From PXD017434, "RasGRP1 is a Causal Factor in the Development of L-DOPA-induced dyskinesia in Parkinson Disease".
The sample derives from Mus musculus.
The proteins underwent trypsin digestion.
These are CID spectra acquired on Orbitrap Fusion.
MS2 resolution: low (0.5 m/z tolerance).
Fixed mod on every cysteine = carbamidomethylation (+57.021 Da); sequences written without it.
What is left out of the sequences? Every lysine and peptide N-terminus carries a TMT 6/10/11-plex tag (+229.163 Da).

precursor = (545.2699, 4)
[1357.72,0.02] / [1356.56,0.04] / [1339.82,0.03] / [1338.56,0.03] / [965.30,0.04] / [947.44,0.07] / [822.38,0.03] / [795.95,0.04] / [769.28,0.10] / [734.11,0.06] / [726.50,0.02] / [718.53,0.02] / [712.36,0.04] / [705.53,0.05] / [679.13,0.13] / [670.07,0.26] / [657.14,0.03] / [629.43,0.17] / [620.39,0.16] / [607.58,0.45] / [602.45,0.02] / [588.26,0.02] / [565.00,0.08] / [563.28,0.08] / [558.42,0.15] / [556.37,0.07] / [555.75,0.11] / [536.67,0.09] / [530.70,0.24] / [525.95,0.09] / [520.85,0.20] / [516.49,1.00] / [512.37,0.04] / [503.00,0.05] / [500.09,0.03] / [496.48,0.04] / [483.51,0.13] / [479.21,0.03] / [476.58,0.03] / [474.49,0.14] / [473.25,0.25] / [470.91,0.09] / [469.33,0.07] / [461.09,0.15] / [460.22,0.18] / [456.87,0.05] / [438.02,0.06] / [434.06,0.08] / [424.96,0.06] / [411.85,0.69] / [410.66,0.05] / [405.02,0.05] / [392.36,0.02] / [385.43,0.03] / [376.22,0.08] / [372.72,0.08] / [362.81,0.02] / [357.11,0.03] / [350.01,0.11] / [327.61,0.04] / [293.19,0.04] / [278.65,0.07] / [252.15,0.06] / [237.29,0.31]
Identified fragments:
237.29: y2^2
278.65: y3-H3PO4^2
327.61: y3^2
362.81: y5-H3PO4^2
376.22: y1
411.85: y5^2
434.06: b2
473.25: y2
483.51: b7^2
520.85: prec-H3PO4^4
525.95: y7^2
555.75: b8-H2O^2
556.37: y3-H3PO4
558.42: y8-H3PO4^2
607.58: y8^2
620.39: b9-H2O^2
629.43: b9^2
670.07: b10-H2O^2
679.13: b10^2
705.53: y10^2
712.36: b4
734.11: y11^2
769.28: b5
822.38: y5
947.44: b7-H2O
965.30: b7
1338.56: b10-H2O
1356.56: b10
1357.72: b10 iso1
Peptide call: GM[+15.9949]YDGPVYEVPAT[+79.9663]PK
Estimated probability: 99%
Other candidates: none
Mods: oxidation on M2 and phosphorylation on T13 | Chemical formula: C90[13C]8H151N18[15N]2O31PS | Error: -0.8 ppm | Bond coverage: 10 of 14 | Organism: Mus musculus | Measured neutral mass: 2177.050 Da